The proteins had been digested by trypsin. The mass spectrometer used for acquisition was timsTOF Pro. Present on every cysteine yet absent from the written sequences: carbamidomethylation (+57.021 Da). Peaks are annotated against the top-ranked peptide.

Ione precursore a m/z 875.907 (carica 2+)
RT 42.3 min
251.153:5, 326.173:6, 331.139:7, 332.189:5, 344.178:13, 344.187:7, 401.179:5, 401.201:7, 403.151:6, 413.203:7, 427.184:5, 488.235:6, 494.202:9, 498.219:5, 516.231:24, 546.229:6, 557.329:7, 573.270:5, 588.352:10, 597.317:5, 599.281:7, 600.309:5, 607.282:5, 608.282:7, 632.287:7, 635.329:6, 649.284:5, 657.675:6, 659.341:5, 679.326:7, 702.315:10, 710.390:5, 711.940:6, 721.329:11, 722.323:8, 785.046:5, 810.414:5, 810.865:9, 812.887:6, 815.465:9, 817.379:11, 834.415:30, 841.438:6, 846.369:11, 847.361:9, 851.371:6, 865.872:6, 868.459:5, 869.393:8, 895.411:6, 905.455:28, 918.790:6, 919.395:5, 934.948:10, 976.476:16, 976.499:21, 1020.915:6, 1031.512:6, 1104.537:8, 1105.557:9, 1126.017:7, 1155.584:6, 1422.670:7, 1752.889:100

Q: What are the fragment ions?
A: 494.20 (y4), 607.28 (y5 +L), 721.33 (y6 +N), 834.42 (y7 +L), 905.46 (y8 +A), 976.50 (y9 +A), 1104.54 (y10 +Q), 516.23 (b5), 846.37 (b8 +MQA), 817.38 (y7-NH3), 702.32 (y13-H2O 2+), 427.18 (b4-H2O), 498.22 (b5-H2O), 488.24 (a5), 401.20 (internal TLDA)

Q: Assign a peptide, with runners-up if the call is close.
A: DTLDAMQAALNLGM[Oxidation]DR
P(correct): 99%

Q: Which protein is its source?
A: 7-cyano-7-deazaguanine synthase (queC, B8H3X3), residues 147 to 162.